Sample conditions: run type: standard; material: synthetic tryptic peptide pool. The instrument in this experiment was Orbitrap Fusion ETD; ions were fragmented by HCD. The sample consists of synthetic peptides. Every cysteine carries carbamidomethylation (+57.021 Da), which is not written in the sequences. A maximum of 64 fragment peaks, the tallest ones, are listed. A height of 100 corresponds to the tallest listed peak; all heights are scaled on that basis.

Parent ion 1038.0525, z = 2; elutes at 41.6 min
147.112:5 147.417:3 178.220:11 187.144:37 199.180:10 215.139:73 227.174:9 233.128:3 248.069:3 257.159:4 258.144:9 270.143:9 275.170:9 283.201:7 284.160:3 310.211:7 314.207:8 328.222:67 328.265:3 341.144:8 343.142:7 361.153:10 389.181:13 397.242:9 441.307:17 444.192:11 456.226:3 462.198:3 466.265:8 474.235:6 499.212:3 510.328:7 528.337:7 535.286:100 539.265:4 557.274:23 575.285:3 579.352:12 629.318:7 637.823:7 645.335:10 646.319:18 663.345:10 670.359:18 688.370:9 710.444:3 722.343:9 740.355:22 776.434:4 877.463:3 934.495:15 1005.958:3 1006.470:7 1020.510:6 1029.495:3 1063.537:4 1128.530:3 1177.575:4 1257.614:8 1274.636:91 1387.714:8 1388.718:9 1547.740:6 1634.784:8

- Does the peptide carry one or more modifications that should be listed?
  Modifications to report: none.

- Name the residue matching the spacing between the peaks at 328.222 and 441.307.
  A residue mass of 113.084, that of leucine or isoleucine (L/I), matches the observed gap of 113.085.

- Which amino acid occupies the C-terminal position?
  Lysine, i.e. K.

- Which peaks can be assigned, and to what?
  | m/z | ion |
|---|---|
| 147.112 | y1 +K |
| 275.170 | y2 +Q |
| 535.286 | y4 +PY |
| 663.345 | y5 +Q |
| 776.434 | y6 +L |
| 877.463 | y7 +T |
| 934.495 | y8 +G |
| 1063.537 | y9 +E |
| 1177.575 | y10 +N |
| 1274.636 | y11 +P |
| 637.823 | y11++ |
| 1387.714 | y12 +L |
| 1547.740 | y13 +C |
| 1634.784 | y14 +S |
| 215.139 | b2 +TI |
| 328.222 | b3 +I |
| 441.307 | b4 +I |
| 528.337 | b5 +S |
| 688.370 | b6 +C |
| 257.159 | y2-H2O |
| 258.144 | y2-NH3 |
| 646.319 | y5-NH3 |
| 1257.614 | y11-NH3 |
| 629.318 | y11-NH3++ |
| 310.211 | b3-H2O |
| 510.328 | b5-H2O |
| 670.359 | b6-H2O |
| 187.144 | a2 |
| 199.180 | int. II-CO |
| 227.174 | int. II |
| 248.069 | int. SC |
| 314.207 | int. IIS |
| 341.144 | int. PNE |
| 343.142 | int. ISC-H2O |
| 361.153 | int. ISC |
| 389.181 | int. QPY |
| 474.235 | int. IISC |
| 499.212 | int. PNEGT |
| 1388.718 | y12 isotope |

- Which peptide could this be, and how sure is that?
  TIIISCLPNEGTLQPYQK (90%)

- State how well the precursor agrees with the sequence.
  Error +6.5 ppm vs. calculated m/z 1038.0457.

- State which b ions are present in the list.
  b2, b3, b4, b5 and b6.

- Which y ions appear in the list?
  y1, y2, y4, y5, y6, y7, y8, y9, y10, y11, y12, y13 and y14.

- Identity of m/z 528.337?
  It is b5 at m/z 528.337: the first 5 residues (TIIIS), charge 1+.